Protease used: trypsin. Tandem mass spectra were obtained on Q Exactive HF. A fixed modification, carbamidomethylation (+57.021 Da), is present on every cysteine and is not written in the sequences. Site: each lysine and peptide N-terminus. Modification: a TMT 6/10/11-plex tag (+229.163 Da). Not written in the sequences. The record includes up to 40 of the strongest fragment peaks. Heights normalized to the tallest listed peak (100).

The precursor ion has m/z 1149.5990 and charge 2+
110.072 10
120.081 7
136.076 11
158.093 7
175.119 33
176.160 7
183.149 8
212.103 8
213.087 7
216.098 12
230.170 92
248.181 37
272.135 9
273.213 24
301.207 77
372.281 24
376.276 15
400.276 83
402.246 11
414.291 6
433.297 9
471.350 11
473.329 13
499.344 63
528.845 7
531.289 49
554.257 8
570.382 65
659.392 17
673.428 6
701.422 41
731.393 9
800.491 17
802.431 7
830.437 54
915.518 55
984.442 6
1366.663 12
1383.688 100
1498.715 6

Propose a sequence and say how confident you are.
AVVAMVDPNNLDALDELNR
ID confidence: secure

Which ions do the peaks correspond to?
1383.688 y12 | 230.170 tag ion | 400.276 b2 | 301.207 b1 | 570.382 b4 | 499.344 b3 | 915.518 b7 | 830.437 y7 | 531.289 y4 | 701.422 b5 | 175.119 y1 | 372.281 a2 | 273.213 a1 | 800.491 b6 | 1366.663 y12-NH3 | 471.350 a3 | 402.246 y3 | 272.135 y2-NH3 | 554.257 internal PNNLD | 212.103 internal PN | 213.087 internal DP | 158.093 y1-NH3 | 1498.715 y13 | 673.428 a5

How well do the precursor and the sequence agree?
By calculation the m/z is 1149.6017, which means an error of -2.3 ppm.